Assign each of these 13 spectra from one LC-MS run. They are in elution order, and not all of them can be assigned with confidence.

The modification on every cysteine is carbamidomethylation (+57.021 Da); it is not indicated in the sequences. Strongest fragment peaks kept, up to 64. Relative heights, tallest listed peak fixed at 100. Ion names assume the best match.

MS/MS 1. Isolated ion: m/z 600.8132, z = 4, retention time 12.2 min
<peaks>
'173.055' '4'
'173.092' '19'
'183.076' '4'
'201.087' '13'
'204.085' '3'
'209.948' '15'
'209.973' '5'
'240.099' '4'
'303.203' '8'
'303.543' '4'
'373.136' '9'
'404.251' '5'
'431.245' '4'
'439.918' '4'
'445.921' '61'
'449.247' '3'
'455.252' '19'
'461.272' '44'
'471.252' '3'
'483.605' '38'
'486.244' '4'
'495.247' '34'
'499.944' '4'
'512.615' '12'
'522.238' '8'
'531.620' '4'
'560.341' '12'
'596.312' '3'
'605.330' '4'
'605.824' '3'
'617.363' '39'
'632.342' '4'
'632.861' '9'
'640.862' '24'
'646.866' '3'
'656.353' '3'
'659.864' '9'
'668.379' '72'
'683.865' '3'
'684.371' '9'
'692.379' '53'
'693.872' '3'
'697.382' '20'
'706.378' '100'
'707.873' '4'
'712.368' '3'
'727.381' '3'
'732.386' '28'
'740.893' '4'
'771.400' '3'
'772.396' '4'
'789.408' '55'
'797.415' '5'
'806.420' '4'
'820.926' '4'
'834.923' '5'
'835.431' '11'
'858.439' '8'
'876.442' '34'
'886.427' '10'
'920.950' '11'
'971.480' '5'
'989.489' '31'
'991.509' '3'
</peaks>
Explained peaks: y3 +GVK 303.203, y4 +T 404.251, y5 +G 461.272, y6 +V 560.341, y7 +G 617.363, y8 +N[Deamidated] 732.386, y9 +G 789.408, y10 +S 876.442, y11 +P[Oxidation] 989.489, y11++ 495.247, b12++ 640.862, b13++ +M 706.378, b13+++ 471.252, b15++ +P[Oxidation]S 806.420, b16++ +G 834.923, b18++ +N[Deamidated]G 920.950, y9-H2O 771.400, y10-H2O 858.439, y11-H2O 971.480, y11-H2O++ 486.244, b7-NH3 797.415, b12-NH3++ 632.342, b13-H2O++ 697.382, p-H2O++++ 596.312, int GN[Deamidated] 173.055, int P[Oxidation]S-CO 173.092, int P[Oxidation]S-H2O 183.076, int P[Oxidation]S 201.087, int P[Oxidation]SGN[Deamidated] 373.136
Top candidate: TTTRPTRPKPSGMP[Oxidation]SGN[Deamidated]GVGTGVK
How sure: 90%
PTMs: oxidation on P14 and deamidation on N17
Backbone bonds with an ion: 10 of 23

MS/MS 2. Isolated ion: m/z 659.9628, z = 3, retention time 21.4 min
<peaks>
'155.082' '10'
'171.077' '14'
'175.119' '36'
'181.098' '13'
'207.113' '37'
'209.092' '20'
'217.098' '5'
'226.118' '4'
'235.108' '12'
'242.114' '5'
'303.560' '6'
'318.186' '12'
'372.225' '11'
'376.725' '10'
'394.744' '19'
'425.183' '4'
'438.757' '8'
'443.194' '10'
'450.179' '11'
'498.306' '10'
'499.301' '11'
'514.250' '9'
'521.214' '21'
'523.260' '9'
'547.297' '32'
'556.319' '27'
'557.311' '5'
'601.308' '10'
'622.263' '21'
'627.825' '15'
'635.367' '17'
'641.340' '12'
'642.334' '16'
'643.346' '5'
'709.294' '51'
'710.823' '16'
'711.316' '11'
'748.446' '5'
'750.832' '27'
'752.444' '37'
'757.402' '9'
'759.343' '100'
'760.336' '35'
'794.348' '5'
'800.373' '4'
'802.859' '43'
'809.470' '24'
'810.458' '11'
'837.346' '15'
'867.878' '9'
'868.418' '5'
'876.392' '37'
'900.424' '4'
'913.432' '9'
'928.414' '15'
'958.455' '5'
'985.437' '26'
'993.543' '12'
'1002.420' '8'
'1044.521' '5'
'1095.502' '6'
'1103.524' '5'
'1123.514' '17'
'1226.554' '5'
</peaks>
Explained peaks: y1 +R 175.119, y3 +CD 450.179, y4 +A 521.214, y5 +T 622.263, y6 +S 709.294, y7 +Q 837.346, y13++ 710.823, y14++ +P 759.343, y15++ +S 802.859, y16++ +F 876.392, y14-NH3++ 750.832, y15-NH3++ 794.348, y16-NH3++ 867.878, b2-H2O 209.092, b4-H2O 443.194, b11-H2O 1123.514, int FS-CO 207.113, int FS-H2O 217.098, int FS 235.108, int PPRGD 523.260
Top candidate: EPFSPPRGDSAQSTACDR
How sure: 99%
PTMs: only the fixed ones
Backbone bonds with an ion: 10 of 17
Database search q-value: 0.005

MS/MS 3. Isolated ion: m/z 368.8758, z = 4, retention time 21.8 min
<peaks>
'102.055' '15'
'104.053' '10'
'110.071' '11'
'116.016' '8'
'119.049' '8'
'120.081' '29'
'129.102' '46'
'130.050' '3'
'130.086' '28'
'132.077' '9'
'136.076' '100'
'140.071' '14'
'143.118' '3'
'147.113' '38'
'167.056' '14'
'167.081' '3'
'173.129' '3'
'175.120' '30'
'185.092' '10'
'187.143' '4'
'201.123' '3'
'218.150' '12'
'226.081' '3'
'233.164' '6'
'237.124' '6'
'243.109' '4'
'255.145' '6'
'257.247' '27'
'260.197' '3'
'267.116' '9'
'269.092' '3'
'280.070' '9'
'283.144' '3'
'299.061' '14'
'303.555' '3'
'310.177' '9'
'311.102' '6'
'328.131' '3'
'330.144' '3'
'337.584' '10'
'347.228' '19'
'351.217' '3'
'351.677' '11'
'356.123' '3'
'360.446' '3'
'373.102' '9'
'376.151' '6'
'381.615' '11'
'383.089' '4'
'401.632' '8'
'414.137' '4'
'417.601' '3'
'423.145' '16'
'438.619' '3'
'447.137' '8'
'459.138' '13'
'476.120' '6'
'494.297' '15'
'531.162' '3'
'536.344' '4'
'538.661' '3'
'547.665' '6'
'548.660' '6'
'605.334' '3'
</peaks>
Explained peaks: y1 +K 147.113, y2 +A 218.150, y6++ 381.615, y7++ +M 447.137, y1-H2O 129.102, y1-NH3 130.086, y2-NH3 201.123, y5-NH3++ 337.584, y6-NH3++ 373.102, y7-NH3++ 438.619, y9-H2O++ 531.162, b3-H2O 376.151, a1 102.055, imm(M) 104.053, imm(Y) 136.076
Top candidate: ETYGEMADCCAK + a calcium ion in place of two protons (+37.947 Da) (site open)
How sure: 40%
Next best: something else, probability 60%

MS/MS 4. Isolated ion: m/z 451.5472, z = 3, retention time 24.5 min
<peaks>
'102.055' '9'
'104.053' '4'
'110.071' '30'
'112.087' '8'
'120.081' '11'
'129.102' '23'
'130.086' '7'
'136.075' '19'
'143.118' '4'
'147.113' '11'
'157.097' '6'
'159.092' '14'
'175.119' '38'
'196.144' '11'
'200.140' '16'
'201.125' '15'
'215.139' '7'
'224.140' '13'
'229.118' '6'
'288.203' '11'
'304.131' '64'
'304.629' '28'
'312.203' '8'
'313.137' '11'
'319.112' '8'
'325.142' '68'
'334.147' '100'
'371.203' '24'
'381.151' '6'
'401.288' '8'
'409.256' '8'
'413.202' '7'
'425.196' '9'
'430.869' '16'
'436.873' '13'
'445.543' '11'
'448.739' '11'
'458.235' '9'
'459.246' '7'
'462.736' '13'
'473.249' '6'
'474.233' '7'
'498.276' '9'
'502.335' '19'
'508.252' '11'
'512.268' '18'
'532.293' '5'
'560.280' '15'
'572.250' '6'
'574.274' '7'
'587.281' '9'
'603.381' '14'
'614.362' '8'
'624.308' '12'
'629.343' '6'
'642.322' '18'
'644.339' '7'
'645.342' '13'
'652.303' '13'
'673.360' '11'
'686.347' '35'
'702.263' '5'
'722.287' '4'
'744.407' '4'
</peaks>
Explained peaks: y1 +R 175.119, y4 +PYP 532.293, y5 +P 629.343, b3 +RVD 371.203, b2-NH3++ 120.081, p-H2O+++ 445.543, imm(R-NH3) 112.087, imm(Y) 136.075
Top candidate: RVDTVDPPYPR, carrying a calcium ion in place of two protons (+37.947 Da) at an undetermined site
How sure: 35%
Next best: something else, probability 65%

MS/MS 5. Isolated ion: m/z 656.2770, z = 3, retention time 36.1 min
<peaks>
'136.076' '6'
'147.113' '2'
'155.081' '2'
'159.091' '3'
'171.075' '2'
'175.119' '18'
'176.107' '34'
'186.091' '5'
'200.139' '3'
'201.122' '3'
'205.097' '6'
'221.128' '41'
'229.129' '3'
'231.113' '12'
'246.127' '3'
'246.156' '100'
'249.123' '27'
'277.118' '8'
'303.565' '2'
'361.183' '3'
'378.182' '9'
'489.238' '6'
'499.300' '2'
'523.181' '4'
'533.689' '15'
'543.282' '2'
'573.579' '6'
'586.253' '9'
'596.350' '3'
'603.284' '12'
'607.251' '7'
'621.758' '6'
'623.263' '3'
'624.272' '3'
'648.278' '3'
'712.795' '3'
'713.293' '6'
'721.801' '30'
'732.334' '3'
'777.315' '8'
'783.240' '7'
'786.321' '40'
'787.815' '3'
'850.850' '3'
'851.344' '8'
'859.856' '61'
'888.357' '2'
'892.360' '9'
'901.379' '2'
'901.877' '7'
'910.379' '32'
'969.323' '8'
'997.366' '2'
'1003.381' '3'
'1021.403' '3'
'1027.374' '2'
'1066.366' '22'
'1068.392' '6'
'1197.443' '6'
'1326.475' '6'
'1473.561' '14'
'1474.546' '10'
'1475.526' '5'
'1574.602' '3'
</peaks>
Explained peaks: y1 +R 175.119, y2 +A 246.156, y3 +D 361.183, y4 +Q 489.238, y5 +N 603.284, y7 +CE 892.360, y10++ +AKE[Cation:Na] 621.758, y12++ +EA 721.801, y13++ +E 786.321, y14++ +F 859.856, y15++ +T 910.379, y15+++ 607.251, b2 +FT 249.123, y2-NH3 229.129, y11-H2O++ 648.278, y12-H2O++ 712.795, y12-NH3++ 713.293, y13-H2O++ 777.315, y14-H2O++ 850.850, y14-NH3++ 851.344, y15-H2O++ 901.379, b2-H2O 231.113, b3-H2O 378.182, a2 221.128, int AK 200.139, int FE 277.118
Top candidate: FTFEEAAKECENQDAR with a sodium ion in place of a proton (+21.982 Da) (unlocalised)
How sure: 90%

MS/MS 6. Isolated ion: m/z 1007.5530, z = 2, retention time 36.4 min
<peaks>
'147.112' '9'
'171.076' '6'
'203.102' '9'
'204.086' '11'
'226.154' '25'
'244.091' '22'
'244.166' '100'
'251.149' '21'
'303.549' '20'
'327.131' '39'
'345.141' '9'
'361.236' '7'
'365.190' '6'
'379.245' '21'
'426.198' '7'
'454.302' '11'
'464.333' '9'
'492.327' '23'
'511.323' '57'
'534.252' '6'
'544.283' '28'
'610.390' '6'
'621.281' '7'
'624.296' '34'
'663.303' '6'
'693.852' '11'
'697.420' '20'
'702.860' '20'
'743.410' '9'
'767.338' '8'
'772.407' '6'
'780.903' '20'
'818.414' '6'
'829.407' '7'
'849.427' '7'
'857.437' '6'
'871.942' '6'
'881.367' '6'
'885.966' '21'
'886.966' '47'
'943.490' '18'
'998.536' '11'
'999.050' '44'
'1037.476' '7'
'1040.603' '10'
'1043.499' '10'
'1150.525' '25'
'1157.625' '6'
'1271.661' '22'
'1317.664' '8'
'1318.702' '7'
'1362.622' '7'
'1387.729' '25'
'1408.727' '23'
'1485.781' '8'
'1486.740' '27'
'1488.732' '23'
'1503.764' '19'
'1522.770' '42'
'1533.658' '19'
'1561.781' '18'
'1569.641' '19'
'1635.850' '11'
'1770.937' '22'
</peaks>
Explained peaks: y1 +K 147.112, y2 +P 244.166, y4 +PL 454.302, y5 +G 511.323, y6 +V 610.390, y7 +S 697.420, y10 +LTE 1040.603, y16 1770.937, y16++ 885.966, b3 +KLH 379.245, b4 +I 492.327, y2-H2O 226.154, y13-H2O 1387.729, y14-NH3 1503.764, b3-H2O 361.236, a4 464.333
Top candidate: KLHIN[Deamidated]HNNLTESVGPLPK picked at isotope +2
How sure: 35%
Next best: KLHINHNN[Deamidated]LTESVGPLPK picked at isotope +2, probability 30%; KLHINHN[Deamidated]NLTESVGPLPK picked at isotope +2, probability 20%

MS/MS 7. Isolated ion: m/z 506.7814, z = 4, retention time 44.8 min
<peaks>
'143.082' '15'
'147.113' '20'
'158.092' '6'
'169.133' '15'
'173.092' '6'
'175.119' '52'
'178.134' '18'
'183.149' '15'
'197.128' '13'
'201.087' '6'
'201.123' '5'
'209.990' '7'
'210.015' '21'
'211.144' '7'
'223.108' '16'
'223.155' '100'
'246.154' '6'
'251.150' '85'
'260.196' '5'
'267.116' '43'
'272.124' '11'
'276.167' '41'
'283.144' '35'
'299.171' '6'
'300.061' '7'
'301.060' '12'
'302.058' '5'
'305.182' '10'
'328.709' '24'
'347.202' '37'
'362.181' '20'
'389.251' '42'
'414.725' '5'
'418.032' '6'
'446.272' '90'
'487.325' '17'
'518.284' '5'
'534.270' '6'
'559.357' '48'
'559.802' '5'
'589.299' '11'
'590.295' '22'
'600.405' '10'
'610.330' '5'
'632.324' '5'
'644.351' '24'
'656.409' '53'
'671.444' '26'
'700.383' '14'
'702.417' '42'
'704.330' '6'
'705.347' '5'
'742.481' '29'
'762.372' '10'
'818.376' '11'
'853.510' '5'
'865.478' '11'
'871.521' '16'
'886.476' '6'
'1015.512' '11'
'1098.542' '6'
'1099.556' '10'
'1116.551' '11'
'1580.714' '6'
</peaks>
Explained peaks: y1 +R 175.119, y2 +A 246.154, y3 +T 347.202, y4 +V 446.272, y5 +L 559.357, y6 +P 656.409, y6++ 328.709, y16++ 886.476, b2 +HI 251.150, b9++ 518.284, y1-NH3 158.092, b10-H2O++ 559.802, a2 223.155, int PV-CO 169.133, int TA 173.092, int IP-CO 183.149, int PV 197.128, int VT 201.123, int IP 211.144, int PSKEF 589.299
Top candidate: HIPSKEFPVTETPLVTAR picked at isotope +2
How sure: 90%
PTMs: none
Backbone bonds with an ion: 8 of 17
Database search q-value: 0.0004

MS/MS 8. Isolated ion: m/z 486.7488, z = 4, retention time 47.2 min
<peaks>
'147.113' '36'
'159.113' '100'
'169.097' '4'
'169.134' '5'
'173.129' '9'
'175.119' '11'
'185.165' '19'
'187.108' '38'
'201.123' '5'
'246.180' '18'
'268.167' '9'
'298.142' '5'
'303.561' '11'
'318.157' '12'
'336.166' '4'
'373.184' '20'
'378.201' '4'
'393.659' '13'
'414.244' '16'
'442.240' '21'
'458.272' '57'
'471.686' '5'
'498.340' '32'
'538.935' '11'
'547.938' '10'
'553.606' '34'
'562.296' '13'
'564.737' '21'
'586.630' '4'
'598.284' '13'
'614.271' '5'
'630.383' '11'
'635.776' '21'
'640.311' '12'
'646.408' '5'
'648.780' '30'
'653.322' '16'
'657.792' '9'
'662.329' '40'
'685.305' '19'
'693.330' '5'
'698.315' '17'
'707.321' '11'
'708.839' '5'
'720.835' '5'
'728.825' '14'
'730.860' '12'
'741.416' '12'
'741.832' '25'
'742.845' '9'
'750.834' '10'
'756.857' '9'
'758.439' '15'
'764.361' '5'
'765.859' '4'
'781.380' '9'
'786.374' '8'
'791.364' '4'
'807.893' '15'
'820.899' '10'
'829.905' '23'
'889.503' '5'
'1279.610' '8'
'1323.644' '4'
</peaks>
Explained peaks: y1 +K 147.113, y2 +V 246.180, y3++ +V 173.129, y6 +SLT 646.408, y9 +GDA 889.503, y13 1323.644, y13++ 662.329, y14++ +H 730.860, y15++ +T 781.380, y16++ +P 829.905, y16+++ 553.606, y17+++ +V 586.630, b2 +VS 187.108, b12++ 614.271, y13-H2O++ 653.322, y16-H2O++ 820.899, b2-H2O 169.097, b3-H2O 268.167, b16-H2O++ 791.364, a2 159.113, int PTH-H2O 318.157, int PTH 336.166
Top candidate: VSVPTHPEAVGDASLTVVK + a calcium ion in place of two protons (+37.947 Da) (site open)
How sure: 90%

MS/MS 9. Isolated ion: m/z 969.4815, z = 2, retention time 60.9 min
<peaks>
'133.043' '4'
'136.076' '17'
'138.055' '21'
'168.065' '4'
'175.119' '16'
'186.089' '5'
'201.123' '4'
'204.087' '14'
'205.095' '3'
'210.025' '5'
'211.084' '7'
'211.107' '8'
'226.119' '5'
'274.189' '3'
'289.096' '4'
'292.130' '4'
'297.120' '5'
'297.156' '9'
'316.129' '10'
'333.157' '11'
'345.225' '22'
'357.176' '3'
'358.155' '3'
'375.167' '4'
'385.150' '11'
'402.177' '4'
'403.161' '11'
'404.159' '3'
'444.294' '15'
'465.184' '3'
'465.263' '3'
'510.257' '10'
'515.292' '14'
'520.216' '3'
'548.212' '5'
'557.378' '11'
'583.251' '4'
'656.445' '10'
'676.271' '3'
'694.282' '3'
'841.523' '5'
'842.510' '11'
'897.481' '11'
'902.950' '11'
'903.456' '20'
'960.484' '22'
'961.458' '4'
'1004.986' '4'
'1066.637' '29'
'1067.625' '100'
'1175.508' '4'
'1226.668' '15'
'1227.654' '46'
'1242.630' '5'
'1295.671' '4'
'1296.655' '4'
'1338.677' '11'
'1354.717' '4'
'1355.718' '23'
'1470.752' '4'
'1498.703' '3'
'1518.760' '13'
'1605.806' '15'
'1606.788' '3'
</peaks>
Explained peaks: y1 +R 175.119, y2 +V 274.189, y3 +A 345.225, y4 +V 444.294, y5 +I 557.378, y6 +V 656.445, y8 +GQ[Deamidated] 842.510, y10 +PQ 1067.625, y11 +C 1227.654, y12 +Q 1355.718, y13 +Y 1518.760, y14 +S 1605.806, b2 +QG 186.089, b3 +F 333.157, b5 +SY 583.251, y12-NH3 1338.677, b3-NH3 316.129, b4-H2O 402.177, b4-NH3 403.161, b6-NH3 694.282, p-H2O++ 960.484, int GF 205.095, int PQ 226.119, int QC 289.096, int YQ 292.130, imm(C(cam)) 133.043, imm(Y) 136.076
Top candidate: QGFSYQCPQGQ[Deamidated]VIVAVR
How sure: 55%
Next best: QGFSYQCPQ[Deamidated]GQVIVAVR, probability 40%
The fragments leave the site open.

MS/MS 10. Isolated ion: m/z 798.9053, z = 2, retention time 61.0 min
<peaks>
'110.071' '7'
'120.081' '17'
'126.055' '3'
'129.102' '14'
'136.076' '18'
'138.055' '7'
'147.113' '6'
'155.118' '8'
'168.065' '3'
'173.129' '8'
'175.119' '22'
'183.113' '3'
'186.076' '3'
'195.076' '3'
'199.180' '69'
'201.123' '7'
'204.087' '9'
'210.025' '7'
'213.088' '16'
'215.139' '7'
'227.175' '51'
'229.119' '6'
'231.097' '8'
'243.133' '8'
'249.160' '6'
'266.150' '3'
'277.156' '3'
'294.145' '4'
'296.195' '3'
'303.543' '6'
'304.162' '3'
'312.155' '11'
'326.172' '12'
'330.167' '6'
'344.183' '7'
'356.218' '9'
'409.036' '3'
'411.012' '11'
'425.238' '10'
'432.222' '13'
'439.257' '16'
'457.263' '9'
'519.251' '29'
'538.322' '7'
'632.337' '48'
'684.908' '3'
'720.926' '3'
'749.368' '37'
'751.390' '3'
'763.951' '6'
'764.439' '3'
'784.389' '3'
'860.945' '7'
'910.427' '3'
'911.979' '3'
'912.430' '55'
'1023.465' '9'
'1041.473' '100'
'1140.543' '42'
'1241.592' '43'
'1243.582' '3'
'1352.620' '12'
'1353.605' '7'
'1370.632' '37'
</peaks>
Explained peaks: y1 +R 175.119, y2 +E 304.162, y4 +GA 432.222, y5 +S 519.251, y6 +I 632.337, y8 +YN[Deamidated] 910.427, b2 +LL 227.175, b3 +E 356.218, b4 +T 457.263, b4-H2O 439.257, b5-H2O 538.322, a2 199.180, int ETV-H2O 312.155, int LET-H2O 326.172, int ETV 330.167, int LET 344.183, imm(Y) 136.076
Top candidate: LLETVEYN[Deamidated]ISGAER picked at isotope +2
How sure: 90%
PTMs: deamidation on N8
Backbone bonds with an ion: 9 of 13

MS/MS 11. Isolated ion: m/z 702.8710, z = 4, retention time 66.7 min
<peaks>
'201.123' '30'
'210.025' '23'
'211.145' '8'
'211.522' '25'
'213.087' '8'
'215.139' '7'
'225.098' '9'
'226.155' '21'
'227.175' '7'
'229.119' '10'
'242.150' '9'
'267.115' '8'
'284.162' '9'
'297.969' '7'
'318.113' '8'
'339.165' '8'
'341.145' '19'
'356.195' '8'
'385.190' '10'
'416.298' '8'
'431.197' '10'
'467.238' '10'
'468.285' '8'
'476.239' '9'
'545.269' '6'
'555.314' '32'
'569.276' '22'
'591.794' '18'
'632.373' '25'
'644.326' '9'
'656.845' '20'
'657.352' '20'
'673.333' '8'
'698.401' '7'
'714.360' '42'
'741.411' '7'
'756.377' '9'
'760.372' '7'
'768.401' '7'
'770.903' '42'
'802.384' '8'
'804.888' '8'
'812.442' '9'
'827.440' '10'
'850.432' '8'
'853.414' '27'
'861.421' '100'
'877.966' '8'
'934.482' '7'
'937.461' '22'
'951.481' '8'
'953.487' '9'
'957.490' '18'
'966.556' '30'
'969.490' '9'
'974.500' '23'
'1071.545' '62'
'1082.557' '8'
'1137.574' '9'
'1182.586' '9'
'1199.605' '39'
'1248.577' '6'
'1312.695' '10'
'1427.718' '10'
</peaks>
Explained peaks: y3 +LRK 416.298, y5 +SE 632.373, y8 +N[Ammonia-loss]DI 957.490, y9 +N 1071.545, y10 +Q 1199.605, y11 +L 1312.695, y11++ 656.845, y12 +D 1427.718, y12++ 714.360, y13++ +L 770.903, y14++ +L 827.440, y15++ +T 877.966, b3 +SVP 284.162, b7 741.411, b9 +PD 953.487, y10-NH3 1182.586, y10-NH3++ 591.794, b11-H2O 1137.574, int LQN 356.195, int PKEI 468.285, int PKEIS 555.314, y11++ 13C 657.352
Top candidate: SVPKEISPDTTLLDLQNN[Ammonia-loss]DISELRK
How sure: 55%
Next best: SVPKEISPDTTLLDLQN[Ammonia-loss]NDISELRK, probability 15%; something else, probability 30%
The fragments leave the site open.

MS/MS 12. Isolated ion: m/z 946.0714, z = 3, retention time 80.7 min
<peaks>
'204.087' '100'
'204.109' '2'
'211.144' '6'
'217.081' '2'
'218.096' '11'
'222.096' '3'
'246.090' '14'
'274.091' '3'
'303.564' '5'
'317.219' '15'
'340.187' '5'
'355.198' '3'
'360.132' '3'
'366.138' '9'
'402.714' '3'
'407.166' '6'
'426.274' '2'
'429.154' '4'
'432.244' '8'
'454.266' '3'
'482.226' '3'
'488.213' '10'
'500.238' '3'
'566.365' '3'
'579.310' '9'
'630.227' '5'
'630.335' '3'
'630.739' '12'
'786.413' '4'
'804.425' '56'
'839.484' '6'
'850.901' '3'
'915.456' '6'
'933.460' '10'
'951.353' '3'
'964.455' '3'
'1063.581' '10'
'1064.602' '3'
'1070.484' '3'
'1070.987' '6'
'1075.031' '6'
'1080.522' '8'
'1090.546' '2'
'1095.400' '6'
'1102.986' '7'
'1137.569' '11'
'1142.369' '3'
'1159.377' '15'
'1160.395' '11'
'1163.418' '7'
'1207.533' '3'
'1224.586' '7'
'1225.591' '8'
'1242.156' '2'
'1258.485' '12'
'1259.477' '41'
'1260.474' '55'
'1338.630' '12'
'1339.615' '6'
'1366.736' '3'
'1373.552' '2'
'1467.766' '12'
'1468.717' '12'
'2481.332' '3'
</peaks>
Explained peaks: y3 +GLK 317.219, y4 +D 432.244, y5 +F 579.310, y8 +PGA 804.425, y8++ 402.714, y9 +E 933.460, y10 +F 1080.522, y11 +G 1137.569, y12 +S 1224.586, y13 +N 1338.630, b2 +NM 246.090, b3 +N 360.132, b10 1159.377, y8-H2O 786.413, y9-H2O 915.456, b10-NH3 1142.369, a2 218.096, int PLE 340.187, int PGAFD 488.213, y12 13C 1225.591
Top candidate: NMNCIEM[Oxidation]GGNPLENSGFEPGAFDGLK, carrying a sodium ion in place of a proton (+21.982 Da) at an undetermined site
How sure: 40%
Next best: something else, probability 60%

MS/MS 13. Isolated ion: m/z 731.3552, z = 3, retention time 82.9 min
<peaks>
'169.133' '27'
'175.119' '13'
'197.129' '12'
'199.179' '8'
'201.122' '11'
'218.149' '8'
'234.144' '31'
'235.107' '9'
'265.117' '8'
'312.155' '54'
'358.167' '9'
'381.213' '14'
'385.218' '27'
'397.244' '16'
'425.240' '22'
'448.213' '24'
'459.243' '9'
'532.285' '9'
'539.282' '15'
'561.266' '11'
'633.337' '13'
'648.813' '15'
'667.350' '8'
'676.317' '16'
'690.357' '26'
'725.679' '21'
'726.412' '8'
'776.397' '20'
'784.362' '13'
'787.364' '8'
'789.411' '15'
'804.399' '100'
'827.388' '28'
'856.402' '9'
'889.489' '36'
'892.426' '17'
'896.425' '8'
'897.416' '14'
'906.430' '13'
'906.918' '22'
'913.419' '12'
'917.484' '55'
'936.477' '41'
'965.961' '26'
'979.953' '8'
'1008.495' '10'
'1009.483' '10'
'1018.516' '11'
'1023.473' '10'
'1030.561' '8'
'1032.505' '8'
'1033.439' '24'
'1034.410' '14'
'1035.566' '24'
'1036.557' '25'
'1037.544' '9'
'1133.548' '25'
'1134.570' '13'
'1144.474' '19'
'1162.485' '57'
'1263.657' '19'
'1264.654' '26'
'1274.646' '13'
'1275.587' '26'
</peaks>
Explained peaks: y2 +SK 234.144, y3 +F 381.213, y5 +GT 539.282, y8 +IED 896.425, y9 +D[Cation:Na] 1033.439, y10 +E 1162.485, y11 +I 1275.587, b3 +RLD 385.218, b4 +F 532.285, b5 +T 633.337, b6 +G 690.357, b7 +N 804.399, b8 +L 917.484, b8++ 459.243, b9 +I 1030.561, b11++ +ED[Cation:Na] 648.813, b14++ +IED 827.388, b16++ +GT 906.430, b17++ +F 979.953, b18++ +S 1023.473, y10-H2O 1144.474, y18-H2O++ 1009.483, b7-NH3 787.364, b16-H2O++ 897.416, a8 889.489, p-NH3+++ 725.679, int FS 235.107
Top candidate: RLDFTGNLIEDIEDGTFSK + a sodium ion in place of a proton (+21.982 Da) (site open)
How sure: 90%

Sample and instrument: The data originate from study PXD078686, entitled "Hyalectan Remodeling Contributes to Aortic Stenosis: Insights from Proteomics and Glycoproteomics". Derived from Homo sapiens. Sample details: material: aortic valve leaflet; extract: 4 M guanidine hydrochloride extract (core matrisome), deglycosylated. Proteins were subjected to digestion with trypsin. Acquired on Q Exactive HF with HCD.